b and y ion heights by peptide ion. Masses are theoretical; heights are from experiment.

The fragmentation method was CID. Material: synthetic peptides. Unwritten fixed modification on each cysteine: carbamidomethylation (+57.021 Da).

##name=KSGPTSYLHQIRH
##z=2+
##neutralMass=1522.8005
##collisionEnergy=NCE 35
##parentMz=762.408
Product m/z	Height	ion
312.1779	80	y2
425.2619	100	y3
471.2562	20	b5
483.7670	10	y7++
550.2802	20	b10++
553.3205	220	y4
558.2882	40	b6
577.8069	60	y9++
606.8222	40	b11++
626.3333	90	y10++
654.8440	500	y11++
684.8727	999	b12++
690.3794	380	y5
698.3600	969	y12++
721.3515	80	b7
803.4635	210	y6
834.4356	120	b8
966.5268	140	y7
971.4945	160	b9
1053.5588	100	y8
1099.5531	90	b10
1154.6066	40	y9
1212.6372	120	b11
1251.6593	60	y10
1308.6808	50	y11
1368.7383	110	b12
1395.7128	50	y12
//

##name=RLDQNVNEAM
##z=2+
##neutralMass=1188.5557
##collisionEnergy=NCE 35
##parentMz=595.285
Product m/z	Height	ion
221.0954	130	y2
270.1924	20	b2
314.1641	20	b5++
350.1380	40	y3
363.6983	10	b6++
385.2194	50	b3
464.1810	220	y4
485.2411	410	b8++
513.2780	330	b4
520.7596	919	b9++
563.2494	999	y5
627.3209	50	b5
677.2923	40	y6
726.3893	340	b6
805.3509	40	y7
840.4323	100	b7
920.3778	10	y8
969.4749	320	b8
1040.5120	180	b9
//

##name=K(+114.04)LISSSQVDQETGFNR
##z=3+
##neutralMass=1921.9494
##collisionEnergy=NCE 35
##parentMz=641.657
Product m/z	Height	ion
289.1619	190	y2
297.6534	20	y5++
356.2292	170	b2
365.7083	30	b6++
426.2039	100	y7++
429.7376	190	b7++
436.2303	230	y3
469.3133	350	b3
479.2718	370	b8++
483.7174	140	y8++
493.2518	769	y4
533.2516	220	y9++
536.7853	450	b9++
556.3453	140	b4
594.2994	999	y5
597.2809	70	y10++
600.8146	360	b10++
665.3359	579	b11++
684.3129	70	y12++
715.8597	719	b12++
723.3420	410	y6
727.8290	220	y13++
730.4094	110	b6
744.3704	230	b13++
784.3710	130	y14++
817.9047	340	b14++
840.9130	30	y15++
851.4006	200	y7
858.4680	340	b7
874.9261	150	b15++
957.5364	270	b8
966.4276	440	y8
1065.4960	80	y9
1072.5634	150	b9
1200.6219	40	b10
//

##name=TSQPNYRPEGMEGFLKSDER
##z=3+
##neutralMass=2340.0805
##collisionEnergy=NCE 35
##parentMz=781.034
Product m/z	Height	ion
304.1616	270	y2
447.7376	20	y7++
476.2484	30	y8++
506.2205	50	y4
540.7697	10	y9++
634.3155	90	y5
634.8006	10	y11++
695.8065	10	b12++
747.3995	100	y6
797.8514	20	b14++
825.8989	40	y14++
847.4057	30	b7
854.3934	30	b15++
894.4680	10	y7
907.4305	20	y15++
918.4409	10	b16++
951.4894	40	y8
961.9569	10	b17++
964.4520	30	y16++
1012.9784	999	y17++
1019.4704	689	b18++
1073.5011	20	b9
1077.0077	20	y18++
1080.5320	10	y9
1083.9917	40	b19++
1261.5630	10	b11
1390.6056	30	b12
1707.7795	20	b15
//

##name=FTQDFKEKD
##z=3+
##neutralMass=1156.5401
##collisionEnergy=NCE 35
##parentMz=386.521
Product m/z	Height	ion
249.1234	70	b2
333.6765	999	y5++
377.1819	20	b3
391.1823	20	y3
455.2193	300	y7++
492.2089	210	b4
505.7431	320	y8++
//